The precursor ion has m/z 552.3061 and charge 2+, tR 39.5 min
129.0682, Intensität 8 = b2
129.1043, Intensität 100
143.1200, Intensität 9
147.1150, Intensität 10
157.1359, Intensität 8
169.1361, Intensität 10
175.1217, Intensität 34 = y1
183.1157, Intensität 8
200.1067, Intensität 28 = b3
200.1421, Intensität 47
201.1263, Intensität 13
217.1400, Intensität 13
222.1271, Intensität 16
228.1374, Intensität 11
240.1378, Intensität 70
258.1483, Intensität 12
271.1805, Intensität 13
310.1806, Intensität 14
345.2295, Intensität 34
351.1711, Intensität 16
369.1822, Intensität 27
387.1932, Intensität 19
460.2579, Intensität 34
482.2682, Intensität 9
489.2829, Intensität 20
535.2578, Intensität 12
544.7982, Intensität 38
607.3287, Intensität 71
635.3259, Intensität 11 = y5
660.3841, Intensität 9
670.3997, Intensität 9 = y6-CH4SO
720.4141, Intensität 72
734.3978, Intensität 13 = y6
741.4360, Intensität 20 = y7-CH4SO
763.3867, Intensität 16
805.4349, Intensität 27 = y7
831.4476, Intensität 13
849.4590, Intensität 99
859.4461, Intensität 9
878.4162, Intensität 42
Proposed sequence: AGAVAVM[Oxidation]ALER
Probability correct: 90%
PTMs: oxidation on M7 | Elemental formula: C46H82N14O15S | Calculated mass: 1102.5805 Da | Mass error: +15.5 ppm | Intensity explained: 14% | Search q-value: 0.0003 | Precursor neutral mass: 1102.598 Da

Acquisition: Sample details: material: bacterial cells; medium: meat simulation medium; time: exponential growth phase. enzyme=trypsin. Fragment spectra were generated by HCD and measured on Q Exactive HF-X.